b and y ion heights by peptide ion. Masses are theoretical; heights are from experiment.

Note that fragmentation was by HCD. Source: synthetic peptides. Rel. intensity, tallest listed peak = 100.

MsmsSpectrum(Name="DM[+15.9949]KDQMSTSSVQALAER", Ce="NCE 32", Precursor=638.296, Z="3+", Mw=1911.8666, peaks=[(175.119,23,"y1"),(244.645,1,"y4^2"),(263.070,8,"b2"),(304.162,10,"y2"),(344.193,2,"y6^2"),(375.199,28,"y3"),(383.149,2,"b6^2"),(391.165,2,"b3"),(393.727,1,"y7^2"),(426.665,5,"b7^2"),(477.189,3,"b8^2"),(488.283,37,"y4"),(506.192,4,"b4"),(520.705,1,"b9^2"),(559.320,71,"y5"),(634.250,9,"b5"),(677.784,1,"b12^2"),(687.378,100,"y6"),(713.303,2,"b13^2"),(765.291,11,"b6"),(786.447,22,"y7"),(825.909,1,"y15^2"),(852.323,5,"b7"),(873.479,24,"y8"),(953.370,2,"b8"),(960.511,18,"y9"),(1061.559,7,"y10"),(1127.434,3,"b10"),(1148.591,4,"y11"),(1226.503,1,"b11")])

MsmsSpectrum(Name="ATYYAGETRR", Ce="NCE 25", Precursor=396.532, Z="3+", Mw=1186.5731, peaks=[(173.092,8,"b2"),(175.119,2,"y1"),(216.638,2,"y3^2"),(309.670,2,"y5^2"),(345.188,16,"y6^2"),(426.720,47,"y7^2"),(432.268,1,"y3"),(508.251,100,"y8^2"),(558.775,22,"y9^2"),(689.369,2,"y6")])

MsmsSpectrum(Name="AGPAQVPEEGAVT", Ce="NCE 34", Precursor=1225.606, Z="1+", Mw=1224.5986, peaks=[(219.134,3,"y2"),(226.119,27,"b3"),(297.156,100,"b4"),(425.214,34,"b5"),(476.235,4,"y5"),(524.283,29,"b6"),(621.336,2,"b7"),(702.330,51,"y7"),(750.378,2,"b8"),(801.399,5,"y8"),(879.421,3,"b9"),(1007.479,2,"b11")])

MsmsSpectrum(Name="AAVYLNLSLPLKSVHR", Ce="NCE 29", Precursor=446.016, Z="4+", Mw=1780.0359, peaks=[(143.081,15,"b2"),(175.119,9,"y1"),(242.150,16,"b3"),(279.508,8,"y7^3"),(312.178,4,"y2"),(313.690,4,"y5^2"),(370.232,5,"y6^2"),(405.213,9,"b4"),(411.246,5,"y3"),(418.759,100,"y7^2"),(475.301,25,"y8^2"),(498.278,22,"y4"),(518.297,7,"b5"),(518.817,37,"y9^2"),(575.359,21,"y10^2"),(626.373,22,"y5"),(632.380,37,"y11^2"),(688.922,23,"y12^2"),(739.457,9,"y6"),(745.424,3,"b7"),(770.454,9,"y13^2"),(836.510,34,"y7"),(949.594,3,"y8"),(1036.626,4,"y9")])